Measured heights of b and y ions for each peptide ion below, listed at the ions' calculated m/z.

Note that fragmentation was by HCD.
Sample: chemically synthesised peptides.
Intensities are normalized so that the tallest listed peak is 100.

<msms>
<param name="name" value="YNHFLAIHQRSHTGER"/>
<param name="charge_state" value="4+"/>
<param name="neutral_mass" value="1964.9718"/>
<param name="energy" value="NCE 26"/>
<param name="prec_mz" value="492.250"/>
<mzs>175.119 278.114 369.852 407.546 415.172 431.225 462.231 468.920 485.744 517.943 554.274 563.629 601.643 610.816 646.334 702.876 746.362 776.411</mzs>
<intensities>10.5 15.8 26.3 10.5 10.5 10.5 10.5 10.5 36.8 31.6 63.1 100.0 26.3 15.8 21.1 15.8 15.8 21.1</intensities>
<ion>"y1" "b2" "y9+++" "y10+++" "b3" "y11+++" "y4" "y12+++" "y8++" "y13+++" "y9++" "y14+++" "y15+++" "y10++" "y11++" "y12++" "b6" "y13++"</ion>
</msms>

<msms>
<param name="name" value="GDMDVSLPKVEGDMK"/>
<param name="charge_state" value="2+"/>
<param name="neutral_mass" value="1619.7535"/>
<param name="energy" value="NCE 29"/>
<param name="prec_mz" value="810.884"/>
<mzs>147.113 173.056 278.153 304.096 419.123 450.202 452.234 518.192 552.292 579.244 601.826 605.224 659.340 672.311 678.313 718.308 724.860 806.408 903.460 1016.544 1042.524 1103.577 1171.566 1202.645 1317.672 1343.615 1474.655</mzs>
<intensities>14.0 2.0 38.0 6.0 34.0 14.0 3.0 13.0 9.0 14.0 16.0 8.0 12.0 3.0 10.0 7.0 20.0 2.0 100.0 20.0 2.0 57.0 5.0 8.0 6.0 22.0 2.0</intensities>
<ion>"y1" "b2" "y2" "b3" "b4" "y4" "y8++" "b5" "y10++" "y5" "y11++" "b6" "y12++" "b13++" "y6" "b7" "y13++" "y7" "y8" "y9" "b10" "y10" "b11" "y11" "y12" "b13" "b14"</ion>
</msms>

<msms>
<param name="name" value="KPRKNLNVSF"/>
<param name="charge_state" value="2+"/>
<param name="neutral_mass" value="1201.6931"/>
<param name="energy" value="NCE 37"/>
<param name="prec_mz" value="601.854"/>
<mzs>166.086 226.155 253.118 369.243 382.256 426.264 475.798 519.314 624.394 737.478 851.521 950.589 1074.605</mzs>
<intensities>80.4 8.7 89.1 19.6 16.3 100.0 67.4 39.1 17.4 22.8 88.0 20.7 29.3</intensities>
<ion>"y1" "b2" "y2" "b6++" "b3" "b7++" "b8++" "b9++" "b5" "b6" "b7" "b8" "y9"</ion>
</msms>

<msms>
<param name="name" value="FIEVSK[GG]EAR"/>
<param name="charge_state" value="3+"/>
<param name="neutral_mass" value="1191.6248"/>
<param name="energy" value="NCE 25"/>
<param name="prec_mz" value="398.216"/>
<mzs>175.119 246.156 261.160 309.172 352.688 375.199 390.202 402.222 409.724 466.743 489.271 523.285 617.337 704.369 803.437 818.441 932.480</mzs>
<intensities>17.0 43.0 53.0 10.0 47.0 72.0 21.0 24.0 25.0 26.0 4.0 22.0 20.0 100.0 24.0 11.0 9.0</intensities>
<ion>"y1" "y2" "b2" "y4++" "y5++" "y3" "b3" "y6++" "b6++" "y7++" "b4" "y8++" "y4" "y5" "y6" "b6" "y7"</ion>
</msms>

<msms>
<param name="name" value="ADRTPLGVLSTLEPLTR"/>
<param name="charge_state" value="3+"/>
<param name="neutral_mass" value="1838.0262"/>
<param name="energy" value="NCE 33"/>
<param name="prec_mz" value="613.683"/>
<mzs>175.119 243.655 271.140 276.167 343.172 356.193 389.251 405.727 444.220 462.269 486.303 505.785 615.346 654.357 711.378 728.430 782.441 810.447 829.478 916.510 923.531 1010.563 1029.594 1111.611</mzs>
<intensities>14.0 7.0 1.0 4.0 3.0 6.0 3.0 19.0 4.0 8.0 100.0 1.0 56.0 9.0 56.0 44.0 29.0 99.0 29.0 60.0 21.0 4.0 13.0 4.0</intensities>
<ion>"y1" "y4++" "b5++" "y2" "b3" "b7++" "y3" "b8++" "b4" "b9++" "y4" "b10++" "y5" "b6" "b7" "y6" "b15++" "b8" "y7" "y8" "b9" "b10" "y9" "b11"</ion>
</msms>

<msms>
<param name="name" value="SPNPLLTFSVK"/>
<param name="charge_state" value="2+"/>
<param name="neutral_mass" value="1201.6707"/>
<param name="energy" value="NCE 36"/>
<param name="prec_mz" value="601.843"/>
<mzs>147.113 185.092 246.181 299.135 333.213 396.188 452.779 480.282 509.272 509.800 558.327 581.329 622.356 694.413 723.404 807.497 904.550 1018.593</mzs>
<intensities>27.0 61.0 12.0 10.0 25.0 3.0 25.0 34.0 4.0 1.0 3.0 55.0 3.0 57.0 2.0 25.0 100.0 20.0</intensities>
<ion>"y1" "b2" "y2" "b3" "y3" "b4" "y8++" "y4" "b5" "y9++" "y10++" "y5" "b6" "y6" "b7" "y7" "y8" "y9"</ion>
</msms>

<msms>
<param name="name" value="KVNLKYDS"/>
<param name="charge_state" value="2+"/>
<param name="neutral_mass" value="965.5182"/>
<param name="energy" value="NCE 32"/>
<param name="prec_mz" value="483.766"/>
<mzs>106.050 221.077 228.171 342.214 373.732 384.140 431.245 455.298 512.235 583.393 625.319 739.362 746.456 838.430</mzs>
<intensities>29.2 58.3 25.0 12.5 16.7 16.7 87.5 54.2 87.5 37.5 29.2 100.0 16.7 54.2</intensities>
<ion>"y1" "y2" "b2" "b3" "b6++" "y3" "b7++" "b4" "y4" "b5" "y5" "y6" "b6" "y7"</ion>
</msms>

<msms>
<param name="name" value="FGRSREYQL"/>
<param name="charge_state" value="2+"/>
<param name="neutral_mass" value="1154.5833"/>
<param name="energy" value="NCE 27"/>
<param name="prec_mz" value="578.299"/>
<mzs>132.102 260.160 361.198 367.191 423.224 448.230 448.722 512.752 795.400</mzs>
<intensities>15.9 13.4 18.3 69.5 14.6 15.9 75.6 100.0 35.4</intensities>
<ion>"y1" "y2" "b3" "b6++" "y3" "b4" "b7++" "b8++" "y6"</ion>
</msms>

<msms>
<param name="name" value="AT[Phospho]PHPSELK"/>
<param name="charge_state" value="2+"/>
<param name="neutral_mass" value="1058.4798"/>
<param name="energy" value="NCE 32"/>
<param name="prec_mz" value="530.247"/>
<mzs>147.113 253.058 260.197 355.695 389.239 404.222 476.271 487.170 573.324 710.383 800.297 807.436 913.382</mzs>
<intensities>25.0 7.0 44.0 9.0 1.0 68.0 5.0 6.0 100.0 27.0 5.0 29.0 2.0</intensities>
<ion>"y1" "b2" "y2" "y6++" "y3" "y7++" "y4" "b4" "y5" "y6" "b7" "y7" "b8"</ion>
</msms>

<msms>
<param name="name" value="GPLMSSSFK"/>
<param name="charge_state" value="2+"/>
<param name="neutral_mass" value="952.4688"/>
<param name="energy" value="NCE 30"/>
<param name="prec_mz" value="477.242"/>
<mzs>147.113 155.081 268.166 294.181 381.213 399.206 448.731 468.245 486.238 555.277 686.318 799.402</mzs>
<intensities>13.0 64.0 30.0 10.0 7.0 2.0 23.0 17.0 2.0 61.0 100.0 74.0</intensities>
<ion>"y1" "b2" "b3" "y2" "y3" "b4" "y8++" "y4" "b5" "y5" "y6" "y7"</ion>
</msms>

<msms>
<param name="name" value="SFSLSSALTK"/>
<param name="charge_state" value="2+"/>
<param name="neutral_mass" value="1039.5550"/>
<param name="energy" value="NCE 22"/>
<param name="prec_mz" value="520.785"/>
<mzs>147.113 235.108 248.160 322.140 361.245 403.735 432.282 435.224 477.269 519.314 522.256 606.346 719.430 806.462 894.457</mzs>
<intensities>3.0 43.0 4.0 16.0 2.0 4.0 3.0 4.0 5.0 14.0 4.0 43.0 17.0 100.0 1.0</intensities>
<ion>"y1" "b2" "y2" "b3" "y3" "y8++" "y4" "b4" "y9++" "y5" "b5" "y6" "y7" "y8" "b9"</ion>
</msms>